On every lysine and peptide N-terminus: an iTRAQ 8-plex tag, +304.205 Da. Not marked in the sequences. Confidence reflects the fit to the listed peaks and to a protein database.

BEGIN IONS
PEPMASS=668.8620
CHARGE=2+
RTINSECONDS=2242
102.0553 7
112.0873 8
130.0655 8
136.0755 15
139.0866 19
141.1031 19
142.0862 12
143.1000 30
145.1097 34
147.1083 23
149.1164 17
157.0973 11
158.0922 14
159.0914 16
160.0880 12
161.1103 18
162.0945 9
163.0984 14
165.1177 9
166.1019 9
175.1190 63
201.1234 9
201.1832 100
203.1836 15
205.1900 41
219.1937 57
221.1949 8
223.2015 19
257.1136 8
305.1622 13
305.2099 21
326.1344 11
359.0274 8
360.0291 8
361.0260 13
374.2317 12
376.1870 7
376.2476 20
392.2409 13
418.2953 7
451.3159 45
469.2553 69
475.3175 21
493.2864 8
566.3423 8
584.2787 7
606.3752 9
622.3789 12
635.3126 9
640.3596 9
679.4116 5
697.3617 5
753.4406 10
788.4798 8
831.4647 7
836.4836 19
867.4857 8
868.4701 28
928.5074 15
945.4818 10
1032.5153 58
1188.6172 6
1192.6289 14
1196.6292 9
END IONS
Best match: STFLDFFR
Match confidence: very strong
Alternatives: none in contention
Mods: only the fixed ones
Mass error: -2.6 ppm
Cleavages seen: 6 of 7
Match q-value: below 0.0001
Protein's organism: Acanthochromis polyacanthus
Observed mass: 1335.709 Da
Order not fixed by the main ion series: none
Explained peaks: 469.2553 -> y3, 175.1190 -> y1, 868.4701 -> b5, 305.2099 -> intact tag, 158.0922 -> y1-17, 392.2409 -> b1, 305.1622 -> y2-17, 753.4406 -> b4, 945.4818 -> y7, 640.3596 -> b3, 112.0873 -> imm(R-17), 493.2864 -> b2, 376.1870 -> FLD internal, 584.2787 -> y4, 697.3617 -> y5

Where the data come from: The sample originates from Acanthochromis polyacanthus. The study examines how elevated CO2 (short-term, long-term developmental and inter-generational exposure) affects the brain proteome of 5-week-old juvenile spiny damselfish whose parents were either behaviourally sensitive or tolerant to elevated CO2. Pools of three brains per treatment and parental phenotype were labelled with iTRAQ 8-plex, giving two experiments (two family lines) each mixing four CO2 treatments for two parental phenotypes. The sample: material: whole brain; time: juvenile, 5 weeks old; extract: protein, tryptic peptides, SCX fractionated; mixed channels: control and elevated CO2 (short-term, long-term, inter-generational) for sensitive and tolerant parental phenotypes. Protein cleavage by trypsin. Measurements were performed with Q Exactive HF as the instrument.